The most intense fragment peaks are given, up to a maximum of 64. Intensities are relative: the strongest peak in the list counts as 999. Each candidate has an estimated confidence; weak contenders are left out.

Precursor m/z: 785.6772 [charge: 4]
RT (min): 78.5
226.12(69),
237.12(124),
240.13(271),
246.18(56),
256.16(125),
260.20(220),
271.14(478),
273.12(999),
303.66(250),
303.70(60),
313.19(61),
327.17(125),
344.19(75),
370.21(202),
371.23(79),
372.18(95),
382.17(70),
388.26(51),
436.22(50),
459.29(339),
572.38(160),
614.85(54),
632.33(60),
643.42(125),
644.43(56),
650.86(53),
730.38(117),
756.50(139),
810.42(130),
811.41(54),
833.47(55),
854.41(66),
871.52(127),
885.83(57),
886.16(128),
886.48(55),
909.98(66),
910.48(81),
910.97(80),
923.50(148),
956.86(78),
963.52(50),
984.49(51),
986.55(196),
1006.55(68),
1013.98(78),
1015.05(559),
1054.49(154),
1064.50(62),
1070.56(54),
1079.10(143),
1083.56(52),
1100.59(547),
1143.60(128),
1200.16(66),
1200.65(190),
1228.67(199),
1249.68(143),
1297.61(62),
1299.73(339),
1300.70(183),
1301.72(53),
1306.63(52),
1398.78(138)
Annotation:
- y2, 260.20
- y3, 388.26
- y4, 459.29
- y5, 572.38
- y6, 643.42
- y7, 756.50
- y8, 871.52
- y9, 986.55
- y10, 1100.59
- y11, 1228.67
- y11^2, 614.85
- y12, 1299.73
- y13, 1398.78
- y17^2, 909.98
- y19^2, 1015.05
- y20^2, 1079.10
- y21^2, 1143.60
- y22^2, 1200.16
- y23^2, 1249.68
- y23^3, 833.47
- y26^3, 923.50
- b3, 273.12
- b4, 372.18
- y3-NH3, 371.23
- y10-NH3, 1083.56
- y19-NH3^2, 1006.55
- a4, 344.19
- GVV internal, 256.16
- VNG internal, 271.14
- IAQ internal, 313.19
- VNGV internal, 370.21
- y17^2+i, 910.48
Match: SGQVNGVVLEKPIAEGYVAKNDDLAIAQIK
How sure: very high
Protein: Transporter substrate-binding domain-containing protein (IGS65_004050, A0AAX1K4K2) | Taxon: Streptococcus mutans | Observed mass: 3138.680 Da

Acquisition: The sample is from Streptococcus mutans serotype C. The proteins had been digested by trypsin. Note that the instrument was Q Exactive HF.